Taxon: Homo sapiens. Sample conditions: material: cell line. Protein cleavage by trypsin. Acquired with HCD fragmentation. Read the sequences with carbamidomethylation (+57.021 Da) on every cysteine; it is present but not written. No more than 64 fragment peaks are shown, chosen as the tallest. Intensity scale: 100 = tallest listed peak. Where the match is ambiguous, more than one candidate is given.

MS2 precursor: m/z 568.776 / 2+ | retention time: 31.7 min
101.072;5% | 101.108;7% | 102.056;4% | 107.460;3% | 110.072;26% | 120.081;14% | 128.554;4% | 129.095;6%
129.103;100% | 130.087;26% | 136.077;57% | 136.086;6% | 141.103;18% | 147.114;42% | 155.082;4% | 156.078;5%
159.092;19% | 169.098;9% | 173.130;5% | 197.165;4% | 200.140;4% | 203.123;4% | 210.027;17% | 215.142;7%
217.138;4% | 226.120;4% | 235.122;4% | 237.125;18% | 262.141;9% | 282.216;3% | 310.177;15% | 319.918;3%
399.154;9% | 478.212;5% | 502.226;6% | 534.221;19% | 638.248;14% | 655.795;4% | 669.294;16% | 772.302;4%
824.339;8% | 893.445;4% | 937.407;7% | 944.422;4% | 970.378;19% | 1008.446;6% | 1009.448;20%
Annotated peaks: y1 (147.114), y2 (262.141), y4 (478.212), y5 (638.248), y6 (824.339), y7 (937.407), y8 (1008.446), b2 (200.140), y1-H2O (129.103), y1-NH3 (130.087), a1 (101.108), immonium E (102.056), immonium W (159.092)
Best hit: KALWCSEDK (confident)
Modified residues: only the fixed ones
Elemental formula: C49H77N13O16S
Protein's organism: Homo sapiens